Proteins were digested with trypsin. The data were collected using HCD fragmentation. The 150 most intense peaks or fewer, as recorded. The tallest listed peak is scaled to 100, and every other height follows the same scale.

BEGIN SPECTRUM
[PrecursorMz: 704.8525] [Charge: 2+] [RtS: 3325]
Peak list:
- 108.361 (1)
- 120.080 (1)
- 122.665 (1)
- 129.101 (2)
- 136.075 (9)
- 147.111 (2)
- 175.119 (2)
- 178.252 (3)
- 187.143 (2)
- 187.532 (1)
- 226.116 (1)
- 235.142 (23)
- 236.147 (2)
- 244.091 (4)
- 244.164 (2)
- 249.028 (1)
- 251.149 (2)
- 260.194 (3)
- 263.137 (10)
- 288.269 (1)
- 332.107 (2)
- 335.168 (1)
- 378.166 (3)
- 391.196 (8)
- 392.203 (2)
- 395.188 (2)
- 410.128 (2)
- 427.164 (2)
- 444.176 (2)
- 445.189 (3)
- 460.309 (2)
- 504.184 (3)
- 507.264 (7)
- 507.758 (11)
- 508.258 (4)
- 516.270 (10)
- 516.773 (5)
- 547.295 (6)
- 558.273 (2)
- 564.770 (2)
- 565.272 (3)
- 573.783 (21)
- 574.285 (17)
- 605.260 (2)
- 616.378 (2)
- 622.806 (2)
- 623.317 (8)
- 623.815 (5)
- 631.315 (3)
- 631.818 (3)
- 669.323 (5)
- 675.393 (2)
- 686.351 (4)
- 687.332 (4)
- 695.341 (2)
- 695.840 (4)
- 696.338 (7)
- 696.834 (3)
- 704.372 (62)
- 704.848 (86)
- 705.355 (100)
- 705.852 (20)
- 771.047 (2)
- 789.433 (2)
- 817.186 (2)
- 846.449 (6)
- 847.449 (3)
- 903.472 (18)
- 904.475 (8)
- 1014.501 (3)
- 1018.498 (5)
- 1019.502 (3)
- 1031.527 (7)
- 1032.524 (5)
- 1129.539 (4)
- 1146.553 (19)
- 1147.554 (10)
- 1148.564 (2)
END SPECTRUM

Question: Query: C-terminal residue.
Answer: Lysine, symbol K.

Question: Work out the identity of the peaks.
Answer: {"147.11": "y1 +K", "260.19": "y2 +L", "1031.53": "y8", "516.27": "y8^2", "1146.55": "y9 +D", "573.78": "y9^2", "623.32": "y10^2 +V", "263.14": "b2 +YV", "378.17": "b3 +D", "129.10": "y1-H2O", "1014.50": "y8-NH3", "507.26": "y8-H2O^2", "507.76": "y8-NH3^2", "1129.54": "y9-NH3", "564.77": "y9-H2O^2", "565.27": "y9-NH3^2", "235.14": "a2", "695.84": "p-H2O^2", "696.34": "p-NH3^2", "704.85": "p^2", "136.08": "immonium Y", "236.15": "a2 isotope", "508.26": "y8-NH3^2 isotope", "516.77": "y8^2 isotope", "574.29": "y9^2 isotope", "623.82": "y10^2 isotope", "696.83": "p-NH3^2 isotope", "705.36": "p^2 isotope", "705.85": "p^2 2nd isotope", "1032.52": "y8 isotope", "1147.55": "y9 isotope", "1148.56": "y9 2nd isotope"}

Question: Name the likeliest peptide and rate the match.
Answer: YVDNNRSNWLK
Reliability: probable